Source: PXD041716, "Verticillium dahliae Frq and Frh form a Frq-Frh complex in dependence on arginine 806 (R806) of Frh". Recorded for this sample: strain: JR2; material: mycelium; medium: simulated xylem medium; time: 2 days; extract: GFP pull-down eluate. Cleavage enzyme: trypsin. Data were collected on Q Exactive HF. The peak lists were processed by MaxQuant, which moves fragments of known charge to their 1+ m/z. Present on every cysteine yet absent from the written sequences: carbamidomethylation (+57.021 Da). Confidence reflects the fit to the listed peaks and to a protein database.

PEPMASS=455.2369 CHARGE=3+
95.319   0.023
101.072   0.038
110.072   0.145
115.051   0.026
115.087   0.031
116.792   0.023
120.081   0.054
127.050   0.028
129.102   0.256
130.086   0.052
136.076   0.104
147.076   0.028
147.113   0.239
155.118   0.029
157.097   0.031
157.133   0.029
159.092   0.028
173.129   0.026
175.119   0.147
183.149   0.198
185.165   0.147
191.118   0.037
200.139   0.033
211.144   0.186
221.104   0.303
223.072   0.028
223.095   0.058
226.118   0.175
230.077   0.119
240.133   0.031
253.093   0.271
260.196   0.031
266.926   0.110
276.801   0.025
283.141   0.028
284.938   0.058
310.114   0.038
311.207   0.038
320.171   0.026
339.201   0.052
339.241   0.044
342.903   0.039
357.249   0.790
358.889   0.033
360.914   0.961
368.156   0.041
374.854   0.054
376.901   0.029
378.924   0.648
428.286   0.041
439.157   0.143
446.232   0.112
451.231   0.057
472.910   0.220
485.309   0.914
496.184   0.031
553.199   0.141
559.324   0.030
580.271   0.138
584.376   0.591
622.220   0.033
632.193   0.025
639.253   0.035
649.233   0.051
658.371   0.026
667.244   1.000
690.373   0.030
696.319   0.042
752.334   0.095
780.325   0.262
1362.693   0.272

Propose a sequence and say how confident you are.
DHGEGGNIVGAPLK [0.99]

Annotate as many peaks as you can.
b7+	667.244
y5+	485.309
y3+	357.249
y6+	584.376
b2+	253.093
b8+	780.325
y1-H2O+	129.102
y1+	147.113
internal PL-CO	183.149
internal PL	211.144
internal GAP	226.118
Imm-H	110.072
b4+	439.157
b6+	553.199
a8+	752.334
internal GAPL	339.201
y1-NH3+	130.086
b7-H2O+	649.233
y3-H2O+	339.241
y4+	428.286
b3+	310.114
y2+	260.196
b5+	496.184
internal VG	157.097
b2++	127.050
internal GG	115.051